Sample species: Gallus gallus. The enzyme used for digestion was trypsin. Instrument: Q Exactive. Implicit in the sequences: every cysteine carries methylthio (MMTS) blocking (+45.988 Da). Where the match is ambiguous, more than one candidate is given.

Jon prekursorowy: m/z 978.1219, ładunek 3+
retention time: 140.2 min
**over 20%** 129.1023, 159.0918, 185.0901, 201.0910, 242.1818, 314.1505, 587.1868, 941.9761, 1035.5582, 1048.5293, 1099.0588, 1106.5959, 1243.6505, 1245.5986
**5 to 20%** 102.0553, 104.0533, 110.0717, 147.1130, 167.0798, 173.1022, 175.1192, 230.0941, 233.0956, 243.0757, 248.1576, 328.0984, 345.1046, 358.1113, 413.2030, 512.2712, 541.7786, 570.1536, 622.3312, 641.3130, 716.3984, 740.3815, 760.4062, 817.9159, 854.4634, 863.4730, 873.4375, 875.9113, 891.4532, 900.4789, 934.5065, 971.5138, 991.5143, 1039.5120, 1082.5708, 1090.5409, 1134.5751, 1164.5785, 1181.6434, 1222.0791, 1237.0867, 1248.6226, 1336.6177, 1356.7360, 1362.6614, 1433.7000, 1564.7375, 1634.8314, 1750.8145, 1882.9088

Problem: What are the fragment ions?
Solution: 175.1192 y1 | 716.3984 y7 | 863.4730 y8 | 934.5065 y9 | 1035.5582 y10 | 1106.5959 y11 | 1243.6505 y12 | 622.3312 y12²⁺ | 1356.7360 y13 | 760.4062 y14²⁺ | 1634.8314 y15 | 817.9159 y15²⁺ | 891.4532 y16²⁺ | 941.9761 y17²⁺ | 991.5143 y18²⁺ | 1048.5293 y19²⁺ | 1099.0588 y20²⁺ | 1164.5785 y21²⁺ | 1222.0791 y22²⁺ | 1336.6177 y24²⁺ | 1039.5120 y19-H2O²⁺ | 1090.5409 y20-NH3²⁺ | 243.0757 b2-H2O | 358.1113 b3-H2O | 102.0553 a1 | 233.0956 a2 | 345.1046 internal DND | 104.0533 imm. M | 110.0717 imm. H

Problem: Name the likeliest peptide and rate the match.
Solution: EMDNDMTNVTFDYLHATAFQGTALAR, strong